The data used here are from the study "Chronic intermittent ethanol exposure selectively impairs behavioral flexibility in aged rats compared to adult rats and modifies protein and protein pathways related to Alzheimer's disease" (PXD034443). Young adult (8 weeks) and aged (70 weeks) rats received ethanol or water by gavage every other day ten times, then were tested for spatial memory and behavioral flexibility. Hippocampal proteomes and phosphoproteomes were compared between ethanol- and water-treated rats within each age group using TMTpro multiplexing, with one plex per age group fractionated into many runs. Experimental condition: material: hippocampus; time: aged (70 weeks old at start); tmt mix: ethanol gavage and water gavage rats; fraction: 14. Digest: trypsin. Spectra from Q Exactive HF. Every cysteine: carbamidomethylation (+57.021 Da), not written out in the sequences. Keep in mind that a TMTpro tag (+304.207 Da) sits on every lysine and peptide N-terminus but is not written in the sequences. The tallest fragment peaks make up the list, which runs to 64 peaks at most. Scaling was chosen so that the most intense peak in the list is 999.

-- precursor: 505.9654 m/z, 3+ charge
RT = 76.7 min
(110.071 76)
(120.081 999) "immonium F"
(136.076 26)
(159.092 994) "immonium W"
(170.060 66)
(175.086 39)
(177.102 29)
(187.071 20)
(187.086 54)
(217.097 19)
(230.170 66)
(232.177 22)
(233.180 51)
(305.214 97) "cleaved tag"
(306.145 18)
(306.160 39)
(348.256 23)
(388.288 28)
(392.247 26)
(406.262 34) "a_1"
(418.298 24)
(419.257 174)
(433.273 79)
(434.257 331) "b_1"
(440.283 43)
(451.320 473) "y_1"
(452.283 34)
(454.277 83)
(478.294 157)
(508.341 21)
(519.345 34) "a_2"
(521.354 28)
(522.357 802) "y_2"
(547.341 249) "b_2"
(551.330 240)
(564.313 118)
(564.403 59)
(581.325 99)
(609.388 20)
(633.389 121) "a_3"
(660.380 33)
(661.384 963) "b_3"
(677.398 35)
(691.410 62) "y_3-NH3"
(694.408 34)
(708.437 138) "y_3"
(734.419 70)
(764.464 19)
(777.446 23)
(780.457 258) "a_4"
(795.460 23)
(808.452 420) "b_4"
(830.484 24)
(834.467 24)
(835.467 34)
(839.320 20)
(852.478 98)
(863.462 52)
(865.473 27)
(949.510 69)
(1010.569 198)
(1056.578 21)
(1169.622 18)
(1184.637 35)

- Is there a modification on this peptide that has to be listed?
  No.

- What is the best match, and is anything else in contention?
  ELNFWAK (prob. 0.99)

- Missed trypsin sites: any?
  Zero missed sites.